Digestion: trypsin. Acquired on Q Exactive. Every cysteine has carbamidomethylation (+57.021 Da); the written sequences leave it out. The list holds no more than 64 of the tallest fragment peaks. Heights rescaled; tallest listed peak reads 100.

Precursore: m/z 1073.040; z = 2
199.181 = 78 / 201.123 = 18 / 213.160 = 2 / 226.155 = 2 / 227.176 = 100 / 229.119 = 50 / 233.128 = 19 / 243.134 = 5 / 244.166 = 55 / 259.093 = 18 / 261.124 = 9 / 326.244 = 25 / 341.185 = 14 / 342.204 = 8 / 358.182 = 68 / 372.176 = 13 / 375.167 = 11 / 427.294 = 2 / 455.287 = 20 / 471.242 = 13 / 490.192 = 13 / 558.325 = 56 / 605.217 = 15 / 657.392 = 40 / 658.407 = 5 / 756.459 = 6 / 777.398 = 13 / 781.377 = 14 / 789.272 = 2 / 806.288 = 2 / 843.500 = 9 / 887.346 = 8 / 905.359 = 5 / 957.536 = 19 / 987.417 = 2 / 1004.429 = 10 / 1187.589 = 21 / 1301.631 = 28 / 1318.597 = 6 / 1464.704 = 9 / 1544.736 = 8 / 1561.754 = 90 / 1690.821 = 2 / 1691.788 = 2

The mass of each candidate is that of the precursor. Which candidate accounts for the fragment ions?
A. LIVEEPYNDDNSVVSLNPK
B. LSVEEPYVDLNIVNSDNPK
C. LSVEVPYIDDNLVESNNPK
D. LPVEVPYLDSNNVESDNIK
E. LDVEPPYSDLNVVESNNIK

Chosen: A (LIVEEPYNDDNSVVSLNPK). Matched b and y ions by option: 14 for A, 2 for B, 2 for C, 0 for D and 1 for E.

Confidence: 0.99
Fragment ions: a2 199.181 | SL internal 201.123 | IV internal 213.160 | y2-H2O 226.155 | b2 227.176 | VE internal 229.119 | PY-CO internal 233.128 | y2 244.166 | EE internal 259.093 | PY internal 261.124 | b3 326.244 | y3-NH3 341.185 | IVE internal 342.204 | PYN internal 375.167 | a4 427.294 | b4 455.287 | IVEE internal 471.242 | PYND internal 490.192 | y5 558.325 | PYNDD internal 605.217 | y6 657.392 | y7 756.459 | y14++ 781.377 | y8 843.500 | y9 957.536 | y11 1187.589 | y12 1301.631 | y13 1464.704 | y14-NH3 1544.736 | y14 1561.754